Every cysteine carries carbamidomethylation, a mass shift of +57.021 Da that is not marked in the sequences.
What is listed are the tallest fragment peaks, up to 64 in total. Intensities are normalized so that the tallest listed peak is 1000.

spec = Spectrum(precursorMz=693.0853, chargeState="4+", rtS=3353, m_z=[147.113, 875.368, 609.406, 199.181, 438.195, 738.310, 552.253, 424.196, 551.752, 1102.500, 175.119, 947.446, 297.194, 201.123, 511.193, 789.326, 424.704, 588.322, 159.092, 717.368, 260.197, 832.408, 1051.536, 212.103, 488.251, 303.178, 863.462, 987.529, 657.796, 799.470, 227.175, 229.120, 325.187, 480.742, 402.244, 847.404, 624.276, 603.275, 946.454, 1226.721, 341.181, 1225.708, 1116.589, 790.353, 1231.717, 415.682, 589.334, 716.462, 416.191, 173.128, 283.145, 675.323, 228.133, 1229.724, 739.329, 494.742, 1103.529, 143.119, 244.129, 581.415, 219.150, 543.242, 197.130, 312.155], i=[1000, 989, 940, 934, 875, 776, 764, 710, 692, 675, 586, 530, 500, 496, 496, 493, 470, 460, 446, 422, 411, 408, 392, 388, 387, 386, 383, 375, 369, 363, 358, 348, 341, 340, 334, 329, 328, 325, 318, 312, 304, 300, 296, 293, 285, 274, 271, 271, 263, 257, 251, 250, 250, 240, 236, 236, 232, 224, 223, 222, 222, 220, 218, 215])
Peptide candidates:
1. [-17.0265]-QFDHLNHLNPDKFESTDLDM[+15.9949]LIK - 99%
Mods: cyclisation to pyroglutamate on the N-terminus and oxidation on M20
Formula: C123H185N31O40S
Mass error: +0.2 ppm
Explained intensity: 38%
Protein match: Nucleobindin-2 (NUCB2, P80303)
Protein positions: 138-160
Protein's organism: Homo sapiens
Observed mass: 2768.312 Da
Peak identities: 147.11 is y1 | 260.20 is y2 | 863.46 is y7 | 1051.54 is y9 | 511.19 is b4 | 624.28 is b5 | 738.31 is b6 | 875.37 is b7 | 438.20 is b7++ | 494.74 is b8++ | 1102.50 is b9 | 551.75 is b9++ | 657.80 is b11++ | 987.53 is y9-CH4SO | 543.24 is b9-NH3++ | 325.19 is internal LNP | 341.18 is internal PDK | 488.25 is internal PDKF | 552.25 is b9++ isotope

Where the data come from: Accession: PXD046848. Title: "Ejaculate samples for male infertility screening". Material from Homo sapiens was analysed. Recorded for this sample: material: whole ejaculate; clinical group: healthy normozoospermic fertile. For digestion, trypsin was used. Instrument for these spectra: Q Exactive HF.